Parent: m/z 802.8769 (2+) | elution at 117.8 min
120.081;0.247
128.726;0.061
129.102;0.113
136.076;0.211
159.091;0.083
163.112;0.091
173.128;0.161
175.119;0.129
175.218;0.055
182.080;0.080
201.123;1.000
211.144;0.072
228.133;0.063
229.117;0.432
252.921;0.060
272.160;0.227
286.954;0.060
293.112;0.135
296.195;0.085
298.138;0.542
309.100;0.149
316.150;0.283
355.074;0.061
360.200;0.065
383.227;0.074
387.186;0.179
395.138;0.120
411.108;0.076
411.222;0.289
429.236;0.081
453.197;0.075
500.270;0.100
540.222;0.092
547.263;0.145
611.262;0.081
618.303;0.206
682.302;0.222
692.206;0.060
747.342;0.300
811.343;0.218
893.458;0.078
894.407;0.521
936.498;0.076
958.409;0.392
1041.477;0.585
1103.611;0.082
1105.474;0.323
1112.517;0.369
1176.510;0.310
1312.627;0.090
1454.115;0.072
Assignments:
m/z 120.081: imm(F)
m/z 175.119: y1
m/z 201.123: a2
m/z 229.117: b2
m/z 272.160: internal SLA
m/z 298.138: b3-H2O
m/z 316.150: b3
m/z 411.222: b4-H2O
m/z 429.236: b4
m/z 453.197: y3
m/z 500.270: b5
m/z 540.222: y4
m/z 547.263: y5-CH4SO
m/z 611.262: y5
m/z 618.303: y6-CH4SO
m/z 682.302: y6
m/z 747.342: y7-CH4SO
m/z 811.343: y7
m/z 894.407: y8-CH4SO
m/z 958.409: y8
m/z 1041.477: y9-CH4SO
m/z 1105.474: y9
m/z 1112.517: y10-CH4SO
m/z 1176.510: y10
m/z 1312.627: y12-CH4SO
Candidate: DISLAFFEAASMM[Oxidation]R [weak]; else DISLAFFEAASM[Oxidation]MR [weak]
The peaks do not settle the modification site.
Protein's organism: Homo sapiens | Precursor neutral mass: 1603.739 Da

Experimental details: The sample originates from Homo sapiens. Sample details: strain: hTERT ipn02.3 2lambda Schwann cell line; material: cultured Schwann cells; genotype: NF2 knockout; clone: NF2 knockout clone 3; medium: DMEM with 10% fetal bovine serum; extract: multiplexed kinase inhibitor bead (MIB) enrichment. Proteins were subjected to digestion with trypsin. The mass spectrometer used was Q Exactive HF, with HCD as the fragmentation method.